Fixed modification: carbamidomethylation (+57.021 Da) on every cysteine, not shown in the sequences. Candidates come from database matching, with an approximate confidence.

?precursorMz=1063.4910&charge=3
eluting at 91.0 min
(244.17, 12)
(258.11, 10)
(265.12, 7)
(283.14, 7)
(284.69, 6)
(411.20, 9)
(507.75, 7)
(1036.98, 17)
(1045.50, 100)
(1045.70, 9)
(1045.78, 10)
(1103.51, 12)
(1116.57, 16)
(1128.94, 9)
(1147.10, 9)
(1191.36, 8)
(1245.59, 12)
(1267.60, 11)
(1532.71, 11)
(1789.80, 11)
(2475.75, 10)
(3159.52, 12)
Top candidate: FSQEYESIDPGQQFTWENSNSEVNKPK
How sure: 0.60
Other possibilities: other, probability 0.40
Measured neutral mass: 3187.451 Da
Ion assignments:
244.17  y2
1116.57  y10
1045.50  y18++
1267.60  y22++
1036.98  y18-NH3++
258.11  int(QE)
283.14  int(PGQ)
411.20  int(PGQQ)

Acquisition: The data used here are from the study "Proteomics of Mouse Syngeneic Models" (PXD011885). Material from Mus musculus was analysed. Ten commonly used mouse syngeneic tumor models were characterised by proteomics, alongside genomics and transcriptomics, to compare them with human tumors for immuno-oncology model selection. Cells grown in vitro and tumors grown in immunocompetent strain-matched mice were split into membrane-enriched and soluble fractions. These runs are membrane fractions, one per model. Conditions of this sample: strain: F9; tumor type: teratocarcinoma; extract: membrane-enriched fraction. Proteins were digested with trypsin. The fragmentation method was HCD, and the measurements were made on Q Exactive.